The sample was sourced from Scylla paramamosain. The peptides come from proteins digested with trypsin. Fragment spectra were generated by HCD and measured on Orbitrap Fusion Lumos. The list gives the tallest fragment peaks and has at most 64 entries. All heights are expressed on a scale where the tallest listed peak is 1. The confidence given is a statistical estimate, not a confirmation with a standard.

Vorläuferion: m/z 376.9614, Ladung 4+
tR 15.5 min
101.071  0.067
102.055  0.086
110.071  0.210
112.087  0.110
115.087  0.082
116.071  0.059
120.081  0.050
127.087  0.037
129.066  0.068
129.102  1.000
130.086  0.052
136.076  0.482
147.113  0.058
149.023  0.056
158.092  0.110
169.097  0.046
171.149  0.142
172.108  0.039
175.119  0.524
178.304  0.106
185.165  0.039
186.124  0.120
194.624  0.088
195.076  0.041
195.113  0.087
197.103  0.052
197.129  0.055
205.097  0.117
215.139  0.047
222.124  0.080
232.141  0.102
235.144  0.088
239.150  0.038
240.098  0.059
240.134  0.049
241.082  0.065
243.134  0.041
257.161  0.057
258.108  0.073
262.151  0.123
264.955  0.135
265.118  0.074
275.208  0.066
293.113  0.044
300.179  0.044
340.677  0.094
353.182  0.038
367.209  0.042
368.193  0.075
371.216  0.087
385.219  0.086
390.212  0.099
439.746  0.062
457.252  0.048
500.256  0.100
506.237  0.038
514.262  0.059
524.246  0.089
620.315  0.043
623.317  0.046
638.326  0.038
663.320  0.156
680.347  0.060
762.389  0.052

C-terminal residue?
R = arginine.

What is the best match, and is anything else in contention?
AGKQEIVVYEGRR, almost certain, 99%

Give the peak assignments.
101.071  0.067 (a2)
102.055  0.086 (immonium E)
110.071  0.210 (n/a)
112.087  0.110 (immonium R-NH3)
115.087  0.082 (n/a)
116.071  0.059 (n/a)
120.081  0.050 (b3-H2O²⁺)
127.087  0.037 (n/a)
129.066  0.068 (b2)
129.102  1.000 (n/a)
130.086  0.052 (y3³⁺)
136.076  0.482 (immonium Y)
147.113  0.058 (n/a)
149.023  0.056 (n/a)
158.092  0.110 (y1-NH3)
169.097  0.046 (n/a)
171.149  0.142 (n/a)
172.108  0.039 (n/a)
175.119  0.524 (y1)
178.304  0.106 (n/a)
185.165  0.039 (n/a)
186.124  0.120 (n/a)
194.624  0.088 (y3²⁺)
195.076  0.041 (n/a)
195.113  0.087 (n/a)
197.103  0.052 (n/a)
197.129  0.055 (n/a)
205.097  0.117 (n/a)
215.139  0.047 (n/a)
222.124  0.080 (n/a)
232.141  0.102 (n/a)
235.144  0.088 (n/a)
239.150  0.038 (b3-H2O)
240.098  0.059 (n/a)
240.134  0.049 (b3-NH3)
241.082  0.065 (n/a)
243.134  0.041 (n/a)
257.161  0.057 (b3)
258.108  0.073 (n/a)
262.151  0.123 (n/a)
264.955  0.135 (n/a)
265.118  0.074 (n/a)
275.208  0.066 (n/a)
293.113  0.044 (n/a)
300.179  0.044 (n/a)
340.677  0.094 (y5²⁺)
353.182  0.038 (n/a)
367.209  0.042 (b4-H2O)
368.193  0.075 (b4-NH3)
371.216  0.087 (y3-NH3)
385.219  0.086 (b4)
390.212  0.099 (y6²⁺)
439.746  0.062 (y7²⁺)
457.252  0.048 (n/a)
500.256  0.100 (y4-NH3)
506.237  0.038 (int. YEGR)
514.262  0.059 (b5)
524.246  0.089 (n/a)
620.315  0.043 (n/a)
623.317  0.046 (n/a)
638.326  0.038 (n/a)
663.320  0.156 (y5-NH3)
680.347  0.060 (y5)
762.389  0.052 (y6-NH3)

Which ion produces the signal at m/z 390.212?
m/z 390.212 is identified as y6²⁺, representing the last 6 residues (VYEGRR), charge 2+.